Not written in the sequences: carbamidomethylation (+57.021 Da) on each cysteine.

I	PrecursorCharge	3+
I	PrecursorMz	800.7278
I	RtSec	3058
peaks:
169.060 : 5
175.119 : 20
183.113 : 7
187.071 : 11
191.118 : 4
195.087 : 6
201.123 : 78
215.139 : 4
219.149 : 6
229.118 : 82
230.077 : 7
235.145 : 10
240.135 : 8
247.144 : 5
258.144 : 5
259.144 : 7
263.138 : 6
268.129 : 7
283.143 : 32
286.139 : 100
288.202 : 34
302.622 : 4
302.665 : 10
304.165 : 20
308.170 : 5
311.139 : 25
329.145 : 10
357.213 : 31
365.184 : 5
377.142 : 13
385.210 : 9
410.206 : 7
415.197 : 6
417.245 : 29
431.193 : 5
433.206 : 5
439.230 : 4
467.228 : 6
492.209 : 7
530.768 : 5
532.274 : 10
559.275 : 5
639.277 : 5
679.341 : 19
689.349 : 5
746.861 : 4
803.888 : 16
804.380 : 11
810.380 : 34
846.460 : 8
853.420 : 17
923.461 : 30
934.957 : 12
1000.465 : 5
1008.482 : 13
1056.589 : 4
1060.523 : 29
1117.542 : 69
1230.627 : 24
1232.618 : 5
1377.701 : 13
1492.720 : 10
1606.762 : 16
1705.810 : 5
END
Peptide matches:
1. VEGVFYVNDFLGHLMFDELR (99%)
Modified residues: none; Theoretical neutral mass: 2399.1620 Da; Error: -0.2 ppm; Explained intensity: 90%; Bonds covered: 18 of 19; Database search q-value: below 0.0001; Protein's organism: Echinococcus multilocularis; Observed mass: 2399.162 Da; Order not shown by the fragments: V1-E2
Ions assigned: 286.139 b3, 229.118 b2, 201.123 a2, 1117.542 y9, 288.202 y2, 810.380 y6, 283.143 int FY-CO, 357.213 a4, 923.461 y7, 1060.523 y8, 417.245 y3, 311.139 int FY, 1230.627 y10, 304.165 int GVF, 175.119 y1, 679.341 y5, 853.420 y14(2+), 803.888 y13(2+), 1606.762 y13, 1008.482 y16(2+), 377.142 int NDF, 1377.701 y11, 934.957 b16(2+), 187.071 int EG, 532.274 b5, 1492.720 y12, 235.145 int YV-CO, 329.145 int VND, 385.210 b4, 492.209 int YVND, 410.206 int VFY, 268.129 b3-H2O, 230.077 int ND, 467.228 int GVFY, 263.138 int YV, 219.149 int VF-CO, 195.087 int GH, 258.144 a3, 433.206 int EGVF, 247.144 int VF, 689.349 y11(2+), 169.060 int EG-H2O, 530.768 y8(2+), 308.170 int LGH, 559.275 y9(2+), 746.861 y12(2+)

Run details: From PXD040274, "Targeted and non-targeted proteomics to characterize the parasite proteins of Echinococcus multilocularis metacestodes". Taxon: Echinococcus multilocularis. Experimental condition: material: metacestode vesicle tissue; method: nanoLC C18, Q Exactive, data-dependent label-free. Protein cleavage by trypsin. The data were collected using HCD fragmentation.